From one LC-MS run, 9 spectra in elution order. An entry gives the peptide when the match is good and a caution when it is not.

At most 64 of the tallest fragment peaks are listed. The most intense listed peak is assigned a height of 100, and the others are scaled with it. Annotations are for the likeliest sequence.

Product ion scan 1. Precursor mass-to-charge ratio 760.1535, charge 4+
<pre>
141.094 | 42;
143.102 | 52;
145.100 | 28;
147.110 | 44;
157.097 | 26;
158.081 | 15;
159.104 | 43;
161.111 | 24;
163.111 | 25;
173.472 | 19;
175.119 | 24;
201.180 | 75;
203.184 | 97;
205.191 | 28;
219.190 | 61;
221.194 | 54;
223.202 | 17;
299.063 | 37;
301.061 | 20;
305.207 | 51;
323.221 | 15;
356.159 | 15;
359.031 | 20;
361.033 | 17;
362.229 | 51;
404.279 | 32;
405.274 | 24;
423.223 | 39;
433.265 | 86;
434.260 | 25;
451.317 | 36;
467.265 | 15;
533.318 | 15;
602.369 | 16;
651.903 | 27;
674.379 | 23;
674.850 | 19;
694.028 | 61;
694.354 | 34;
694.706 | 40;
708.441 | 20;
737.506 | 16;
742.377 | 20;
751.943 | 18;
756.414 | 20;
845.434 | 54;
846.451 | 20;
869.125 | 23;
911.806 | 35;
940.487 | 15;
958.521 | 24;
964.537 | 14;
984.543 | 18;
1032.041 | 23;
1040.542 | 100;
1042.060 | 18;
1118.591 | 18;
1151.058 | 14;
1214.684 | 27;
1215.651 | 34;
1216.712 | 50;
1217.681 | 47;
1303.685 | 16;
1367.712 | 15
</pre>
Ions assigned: {"y1": 175.12, "b1": 362.23, "a2": 405.27, "b2": 433.27, "b5": 674.38, "y15^2+": 674.85, "y19^3+": 694.03, "b7": 845.43, "y25^3+": 869.13, "b8": 958.52, "y19-NH3^2+": 1032.04, "y19^2+": 1040.54, "b17-H2O^2+": 1042.06}
Leading candidate: [iTRAQ8plex]-GAP[Oxidation]GANGLP[Oxidation]GEK[iTRAQ8plex]GPAGERGGP[Oxidation]GPAGPR
P(correct): 25%
Lower-ranked matches: anything else (75%)
Precursor neutral mass: 3036.585 Da

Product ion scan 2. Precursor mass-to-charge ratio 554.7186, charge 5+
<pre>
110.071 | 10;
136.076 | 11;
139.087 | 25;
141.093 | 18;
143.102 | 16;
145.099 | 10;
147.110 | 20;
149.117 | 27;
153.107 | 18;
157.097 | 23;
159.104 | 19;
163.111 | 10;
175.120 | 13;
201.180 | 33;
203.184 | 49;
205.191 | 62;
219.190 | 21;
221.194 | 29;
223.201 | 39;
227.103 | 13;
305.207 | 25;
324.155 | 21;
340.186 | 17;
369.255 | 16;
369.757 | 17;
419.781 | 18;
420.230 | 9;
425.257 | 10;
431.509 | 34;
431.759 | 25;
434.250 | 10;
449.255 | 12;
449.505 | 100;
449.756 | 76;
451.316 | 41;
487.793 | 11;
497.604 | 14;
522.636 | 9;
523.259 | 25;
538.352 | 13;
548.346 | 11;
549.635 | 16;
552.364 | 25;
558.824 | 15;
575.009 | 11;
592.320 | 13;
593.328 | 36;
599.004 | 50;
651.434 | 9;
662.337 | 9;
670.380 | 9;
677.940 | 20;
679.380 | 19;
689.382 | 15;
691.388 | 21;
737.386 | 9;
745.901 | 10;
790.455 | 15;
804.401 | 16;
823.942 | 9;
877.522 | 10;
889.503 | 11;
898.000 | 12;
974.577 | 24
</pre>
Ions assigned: {"imm(Y)": 136.08, "b2^2+": 419.78, "y1": 451.32, "y6^2+": 487.79, "y2": 552.36, "b4^2+": 558.82, "b10^3+": 599.00, "y3": 651.43, "y10-H2O^2+": 691.39, "y5": 877.52, "b10-NH3^2+": 889.50, "b10^2+": 898.00, "y6": 974.58}
Leading candidate: [iTRAQ8plex]-TK[iTRAQ8plex]YDRPGRPDPPEVTK[iTRAQ8plex] as its M+1 isotope
P(correct): 85%
Lower-ranked matches: anything else (15%)
Theoretical neutral mass: 2767.5749 Da; Cleavages seen: 7 of 15; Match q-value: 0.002; Precursor neutral mass: 2768.557 Da (M+1 peak); Order not shown by the fragments: T1-K2, Y3-D4, R5-D10, P12-E13

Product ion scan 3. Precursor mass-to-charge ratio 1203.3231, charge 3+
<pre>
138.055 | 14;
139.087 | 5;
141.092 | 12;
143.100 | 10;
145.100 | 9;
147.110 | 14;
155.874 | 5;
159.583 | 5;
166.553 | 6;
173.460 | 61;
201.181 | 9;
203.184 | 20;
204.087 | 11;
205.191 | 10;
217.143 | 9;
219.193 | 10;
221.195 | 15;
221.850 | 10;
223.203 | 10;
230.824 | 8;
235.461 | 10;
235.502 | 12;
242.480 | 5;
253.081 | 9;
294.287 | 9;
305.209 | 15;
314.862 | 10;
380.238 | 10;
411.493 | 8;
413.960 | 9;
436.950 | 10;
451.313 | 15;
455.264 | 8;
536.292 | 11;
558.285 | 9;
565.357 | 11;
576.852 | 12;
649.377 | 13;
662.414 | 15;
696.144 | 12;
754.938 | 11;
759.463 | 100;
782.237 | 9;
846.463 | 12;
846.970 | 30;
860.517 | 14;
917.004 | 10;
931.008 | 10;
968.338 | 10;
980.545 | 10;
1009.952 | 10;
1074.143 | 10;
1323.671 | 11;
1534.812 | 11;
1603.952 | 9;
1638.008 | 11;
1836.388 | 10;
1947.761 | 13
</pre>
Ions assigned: {"whole tag": 305.21, "y4^2+": 380.24, "y1": 451.31, "b3": 536.29, "y2": 565.36, "b6^2+": 576.85, "b4": 649.38, "y3": 662.41, "y4": 759.46, "b11^2+": 846.97, "y5": 860.52, "b13^2+": 931.01, "b14^2+": 980.55}
Leading candidate: [iTRAQ8plex]-SSGIAK[iTRAQ8plex]PEEGQPAVSVTGNDITTPPNK[iTRAQ8plex] as its M+1 isotope
P(correct): 70%
Lower-ranked matches: [iTRAQ8plex]-SSGIAK[iTRAQ8plex]PEEGQPAVSVTGN[Deamidated]DITTPPNK[iTRAQ8plex] (20%)
Precursor neutral mass: 3606.947 Da (M+1 peak)

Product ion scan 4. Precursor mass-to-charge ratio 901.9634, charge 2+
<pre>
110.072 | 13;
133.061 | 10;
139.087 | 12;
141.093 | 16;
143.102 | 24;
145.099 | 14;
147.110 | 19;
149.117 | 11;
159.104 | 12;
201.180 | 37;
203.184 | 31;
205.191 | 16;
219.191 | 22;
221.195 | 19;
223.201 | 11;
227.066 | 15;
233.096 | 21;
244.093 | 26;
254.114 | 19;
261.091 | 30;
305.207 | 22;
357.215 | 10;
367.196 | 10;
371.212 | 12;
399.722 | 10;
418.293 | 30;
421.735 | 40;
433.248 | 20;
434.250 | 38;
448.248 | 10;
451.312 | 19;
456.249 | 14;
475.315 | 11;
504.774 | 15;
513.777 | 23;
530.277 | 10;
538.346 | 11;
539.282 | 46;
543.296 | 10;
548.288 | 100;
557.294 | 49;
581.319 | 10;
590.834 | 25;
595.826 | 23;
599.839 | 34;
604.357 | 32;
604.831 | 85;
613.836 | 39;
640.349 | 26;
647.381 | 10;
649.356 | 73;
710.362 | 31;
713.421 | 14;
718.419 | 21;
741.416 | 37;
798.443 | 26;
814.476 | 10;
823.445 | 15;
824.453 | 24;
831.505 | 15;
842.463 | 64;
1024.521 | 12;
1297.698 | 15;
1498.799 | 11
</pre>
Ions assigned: {"imm(H)": 110.07, "y1": 133.06, "int(ME-CO)": 233.10, "y2-H2O": 244.09, "int(ME)": 261.09, "b1": 418.29, "b2": 475.32, "b7-H2O^2+": 504.77, "b7^2+": 513.78, "b8-H2O^2+": 548.29, "b8^2+": 557.29, "b3": 604.36, "b9-H2O^2+": 604.83, "b9^2+": 613.84, "b10-H2O^2+": 640.35, "b10^2+": 649.36, "a4": 713.42, "b4": 741.42, "b5-H2O": 824.45, "b5": 842.46, "b10": 1297.70}
Leading candidate: [iTRAQ8plex]-IGEHTPSSLAIMEN
P(correct): 99%
Theoretical neutral mass: 1801.9187 Da; Cleavages seen: 10 of 13; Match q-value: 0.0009; Precursor neutral mass: 1801.912 Da; Cleavage: one end was not made by the enzyme; Order not shown by the fragments: P6-S7, I11-E13

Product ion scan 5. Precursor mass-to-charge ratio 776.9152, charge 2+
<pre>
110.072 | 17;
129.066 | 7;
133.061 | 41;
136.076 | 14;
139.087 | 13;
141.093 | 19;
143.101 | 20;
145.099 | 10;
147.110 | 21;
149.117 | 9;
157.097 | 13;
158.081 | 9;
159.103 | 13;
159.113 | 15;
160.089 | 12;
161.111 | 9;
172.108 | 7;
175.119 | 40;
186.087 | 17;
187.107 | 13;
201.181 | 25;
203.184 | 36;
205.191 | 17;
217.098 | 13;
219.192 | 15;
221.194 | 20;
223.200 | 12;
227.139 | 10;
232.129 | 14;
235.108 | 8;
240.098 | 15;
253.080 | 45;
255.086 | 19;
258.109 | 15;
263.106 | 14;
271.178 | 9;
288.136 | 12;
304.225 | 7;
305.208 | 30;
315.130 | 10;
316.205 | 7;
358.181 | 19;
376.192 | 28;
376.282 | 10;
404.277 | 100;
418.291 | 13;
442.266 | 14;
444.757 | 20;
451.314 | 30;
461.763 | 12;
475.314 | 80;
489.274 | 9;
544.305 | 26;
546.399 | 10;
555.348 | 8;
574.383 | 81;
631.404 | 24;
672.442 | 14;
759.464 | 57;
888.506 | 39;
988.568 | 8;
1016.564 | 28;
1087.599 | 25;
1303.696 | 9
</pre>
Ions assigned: {"y1": 133.06, "y2": 232.13, "int(GQE)": 315.13, "a1": 376.28, "b1": 404.28, "b2": 475.31, "b3": 574.38, "b4": 631.40, "b5": 759.46, "b6": 888.51, "a7": 988.57, "b7": 1016.56, "b8": 1087.60, "b10-H2O": 1303.70}
Leading candidate: [iTRAQ8plex]-VAVGQEQAFSVN
P(correct): 99%
Theoretical neutral mass: 1551.8200 Da; Cleavages seen: 10 of 11; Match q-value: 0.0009; Precursor neutral mass: 1551.816 Da; Cleavage: one end was not made by the enzyme; Order not shown by the fragments: F9-S10

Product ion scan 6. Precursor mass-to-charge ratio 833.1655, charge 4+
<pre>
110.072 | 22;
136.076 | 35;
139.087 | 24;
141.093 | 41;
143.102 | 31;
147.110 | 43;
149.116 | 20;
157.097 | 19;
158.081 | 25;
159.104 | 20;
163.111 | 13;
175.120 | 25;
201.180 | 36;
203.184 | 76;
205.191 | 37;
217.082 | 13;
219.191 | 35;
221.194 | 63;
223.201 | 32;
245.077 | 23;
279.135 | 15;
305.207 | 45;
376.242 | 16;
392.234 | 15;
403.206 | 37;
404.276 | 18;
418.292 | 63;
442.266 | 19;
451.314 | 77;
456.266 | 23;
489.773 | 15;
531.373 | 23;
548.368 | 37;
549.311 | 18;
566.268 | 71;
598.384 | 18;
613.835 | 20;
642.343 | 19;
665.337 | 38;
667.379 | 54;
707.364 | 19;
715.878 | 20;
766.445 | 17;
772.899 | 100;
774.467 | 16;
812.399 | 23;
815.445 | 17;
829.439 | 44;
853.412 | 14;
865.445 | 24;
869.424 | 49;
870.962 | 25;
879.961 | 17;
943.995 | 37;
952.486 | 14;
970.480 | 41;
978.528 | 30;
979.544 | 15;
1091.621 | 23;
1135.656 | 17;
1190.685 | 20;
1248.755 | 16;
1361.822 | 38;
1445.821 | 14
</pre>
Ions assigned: {"imm(Y)": 136.08, "y1": 175.12, "y4": 403.21, "b4^2+": 549.31, "y5": 566.27, "b5^2+": 613.84, "b6^2+": 642.34, "y6": 665.34, "b7-NH3^2+": 707.36, "b7^2+": 715.88, "b8^2+": 772.90, "y7": 812.40, "b9^2+": 829.44, "y8": 869.42, "b10-H2O^2+": 870.96, "b10^2+": 879.96, "b12^2+": 944.00, "y9": 970.48}
Leading candidate: [iTRAQ8plex]-NMK[iTRAQ8plex]DEGFNITAGVDEETGFVYGGNR as its M+1 isotope
P(correct): 99%
Theoretical neutral mass: 3327.6291 Da; Cleavages seen: 15 of 24; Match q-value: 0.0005; Precursor neutral mass: 3328.633 Da (M+1 peak); Order not shown by the fragments: N1-D4, A11-G12, V13-E16, G22-N24

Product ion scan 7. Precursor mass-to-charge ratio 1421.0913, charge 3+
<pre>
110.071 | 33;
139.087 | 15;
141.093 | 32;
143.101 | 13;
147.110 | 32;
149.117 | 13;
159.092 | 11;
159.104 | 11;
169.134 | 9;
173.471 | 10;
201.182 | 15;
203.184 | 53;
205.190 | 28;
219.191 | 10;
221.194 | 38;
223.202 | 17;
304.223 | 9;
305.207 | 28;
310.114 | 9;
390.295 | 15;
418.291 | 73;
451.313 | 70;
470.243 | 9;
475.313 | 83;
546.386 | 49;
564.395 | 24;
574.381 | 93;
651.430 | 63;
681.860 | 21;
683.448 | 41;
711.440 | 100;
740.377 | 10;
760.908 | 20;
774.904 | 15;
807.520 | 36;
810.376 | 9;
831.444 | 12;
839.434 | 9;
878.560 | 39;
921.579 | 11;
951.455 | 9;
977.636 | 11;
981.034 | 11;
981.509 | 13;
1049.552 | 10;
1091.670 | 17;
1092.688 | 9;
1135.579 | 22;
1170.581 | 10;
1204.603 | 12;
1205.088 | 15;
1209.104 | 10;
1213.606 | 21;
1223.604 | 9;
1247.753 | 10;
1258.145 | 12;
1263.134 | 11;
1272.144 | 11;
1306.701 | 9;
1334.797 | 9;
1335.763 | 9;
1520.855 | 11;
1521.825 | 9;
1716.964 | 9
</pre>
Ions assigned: {"imm(H)": 110.07, "imm(W)": 159.09, "int(HGD)": 310.11, "a1": 390.30, "b1": 418.29, "y1": 451.31, "b2": 475.31, "a3": 546.39, "y2": 564.40, "b3": 574.38, "y3": 651.43, "b10^2+": 681.86, "a4": 683.45, "b4": 711.44, "b11^2+": 774.90, "y5": 807.52, "b12^2+": 831.44, "y6": 878.56, "b6": 921.58, "y7": 977.64, "b15^2+": 981.03, "b16^2+": 1049.55, "y8": 1091.67, "b18^2+": 1135.58, "b20-H2O^2+": 1213.61, "y10": 1247.75, "b21-H2O^2+": 1263.13, "b21^2+": 1272.14, "y11": 1334.80, "y12": 1520.86, "y14": 1716.96}
Leading candidate: [iTRAQ8plex]-LGVHPLSC[Carbamidomethyl]HGWILGEHGDSSVPVWSGVNVAGVSLK[iTRAQ8plex] as its M+2 isotope
P(correct): 99%
Theoretical neutral mass: 4258.2571 Da; Cleavages seen: 22 of 34; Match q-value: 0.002; Precursor neutral mass: 4260.252 Da (M+2 peak); Order not shown by the fragments: P5-L6, S7-G10, L13-E15, G17-D18, S19-V21, P22-V23, G26-V27, G31-V32

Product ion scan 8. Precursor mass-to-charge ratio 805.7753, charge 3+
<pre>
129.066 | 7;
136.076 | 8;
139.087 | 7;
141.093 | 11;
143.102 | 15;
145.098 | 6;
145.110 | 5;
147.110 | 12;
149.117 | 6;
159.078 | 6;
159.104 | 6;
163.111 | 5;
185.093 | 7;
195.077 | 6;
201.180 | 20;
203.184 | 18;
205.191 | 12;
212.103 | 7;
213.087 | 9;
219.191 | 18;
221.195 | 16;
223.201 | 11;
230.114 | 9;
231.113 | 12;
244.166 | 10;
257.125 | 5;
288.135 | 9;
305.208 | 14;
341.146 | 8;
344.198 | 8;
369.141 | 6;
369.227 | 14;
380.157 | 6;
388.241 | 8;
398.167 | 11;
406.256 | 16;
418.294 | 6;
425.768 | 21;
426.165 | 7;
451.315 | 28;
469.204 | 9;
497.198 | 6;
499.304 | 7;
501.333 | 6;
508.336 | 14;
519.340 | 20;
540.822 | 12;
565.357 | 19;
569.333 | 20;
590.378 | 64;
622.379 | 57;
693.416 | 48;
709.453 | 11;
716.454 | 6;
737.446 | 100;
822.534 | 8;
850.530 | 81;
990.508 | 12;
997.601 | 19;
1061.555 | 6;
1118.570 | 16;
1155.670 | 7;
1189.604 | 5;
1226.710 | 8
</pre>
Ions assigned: {"int(GA)": 129.07, "int(TGA-H2O)": 212.10, "int(TGA)": 230.11, "int(GAAG)": 257.13, "int(AD[Dehydrated]AE)": 369.14, "b1": 406.26, "y1": 451.32, "b2-H2O": 501.33, "y2": 508.34, "b2": 519.34, "y3": 565.36, "b3": 590.38, "y4": 622.38, "y5": 693.42, "a4": 709.45, "b4": 737.45, "a5": 822.53, "b5": 850.53, "y8": 990.51, "b6": 997.60, "y9": 1061.56, "y10": 1118.57, "b8": 1155.67, "y11": 1189.60, "b9": 1226.71}
Leading candidate: [iTRAQ8plex]-TLAFLFTGAAGAD[Dehydrated]AEAGGGK[iTRAQ8plex]
P(correct): 45%
Lower-ranked matches: [iTRAQ8plex]-TLAFLFTGAAGADAE[Dehydrated]AGGGK[iTRAQ8plex] (40%)
Precursor neutral mass: 2414.304 Da

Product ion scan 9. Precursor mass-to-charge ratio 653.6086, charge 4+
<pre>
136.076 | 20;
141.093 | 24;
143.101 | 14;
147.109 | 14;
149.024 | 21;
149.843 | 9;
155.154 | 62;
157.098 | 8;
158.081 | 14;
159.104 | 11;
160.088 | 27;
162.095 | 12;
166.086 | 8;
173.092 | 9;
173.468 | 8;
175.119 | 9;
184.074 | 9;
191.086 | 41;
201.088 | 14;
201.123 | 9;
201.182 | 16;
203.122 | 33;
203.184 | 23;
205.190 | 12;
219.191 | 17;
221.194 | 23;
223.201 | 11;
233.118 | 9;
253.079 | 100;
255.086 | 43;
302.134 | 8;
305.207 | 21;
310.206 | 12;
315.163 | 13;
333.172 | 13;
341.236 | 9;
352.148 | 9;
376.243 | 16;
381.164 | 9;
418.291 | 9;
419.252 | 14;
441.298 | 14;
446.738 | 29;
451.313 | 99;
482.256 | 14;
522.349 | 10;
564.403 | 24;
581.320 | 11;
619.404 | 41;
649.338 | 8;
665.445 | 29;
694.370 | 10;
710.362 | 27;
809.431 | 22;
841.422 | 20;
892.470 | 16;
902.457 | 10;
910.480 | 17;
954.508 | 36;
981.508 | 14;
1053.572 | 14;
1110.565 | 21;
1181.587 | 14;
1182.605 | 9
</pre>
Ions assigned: {"whole tag": 305.21, "y3^2+": 310.21, "b1": 376.24, "y1": 451.31, "y2": 522.35, "y3": 619.40, "b7-H2O": 902.46}
Leading candidate: [iTRAQ8plex]-ATNQGGSVSGTASLEVEVPAK[iTRAQ8plex] as its M+1 isotope
P(correct): 60%
Lower-ranked matches: anything else (40%)
Precursor neutral mass: 2610.405 Da (M+1 peak)

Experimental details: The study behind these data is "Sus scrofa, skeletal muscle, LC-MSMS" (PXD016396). Species sampled: Sus scrofa domesticus. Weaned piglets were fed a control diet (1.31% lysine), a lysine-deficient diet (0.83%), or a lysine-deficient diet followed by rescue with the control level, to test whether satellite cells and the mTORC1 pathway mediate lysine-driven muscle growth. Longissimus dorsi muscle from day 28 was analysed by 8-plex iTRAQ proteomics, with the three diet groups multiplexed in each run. Muscle lysed in SDS/urea buffer with PMSF, reduced with TCEP, alkylated with iodoacetamide, trypsin digested, iTRAQ 8-plex labelled, pooled and fractionated; nano-LC-MS/MS on an Orbitrap instrument. Digestion: trypsin. Mass spectrometer Orbitrap Fusion, fragmentation HCD.